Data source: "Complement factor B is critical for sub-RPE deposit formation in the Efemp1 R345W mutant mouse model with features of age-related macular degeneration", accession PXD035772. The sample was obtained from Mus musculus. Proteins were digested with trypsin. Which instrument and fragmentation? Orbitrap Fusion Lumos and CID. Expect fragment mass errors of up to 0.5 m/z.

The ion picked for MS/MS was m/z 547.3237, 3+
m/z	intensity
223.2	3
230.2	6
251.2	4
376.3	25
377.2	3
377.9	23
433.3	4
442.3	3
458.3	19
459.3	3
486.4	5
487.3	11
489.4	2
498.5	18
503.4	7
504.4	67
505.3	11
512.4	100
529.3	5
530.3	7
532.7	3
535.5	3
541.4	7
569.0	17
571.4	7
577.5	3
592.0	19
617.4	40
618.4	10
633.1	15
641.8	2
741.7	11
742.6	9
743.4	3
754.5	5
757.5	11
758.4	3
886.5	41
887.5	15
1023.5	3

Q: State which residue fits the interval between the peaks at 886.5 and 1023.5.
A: The residue matching the gap of 137.0 is histidine (H), residue mass 137.1.

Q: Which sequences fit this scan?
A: (+229.16)-LDLWEHLQK(+229.16)
Match confidence: high
Other candidates: nothing close

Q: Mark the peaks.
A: y1 376.3, y1+i 377.2, y4(2+) 377.9, y5(2+) 442.3, b2 458.3, b2+i 459.3, y2-H2O 486.4, y2-NH3 487.3, b6-H2O(2+) 503.4, y2 504.4, y2+i 505.3, b6(2+) 512.4, y6(2+) 535.5, parent-H2O(3+) 541.4, b7(2+) 569.0, b3 571.4, y7(2+) 592.0, y3 617.4, y3+i 618.4, b8(2+) 633.1, y4 754.5, b4 757.5, b4+i 758.4, b5 886.5, b5+i 887.5, b6 1023.5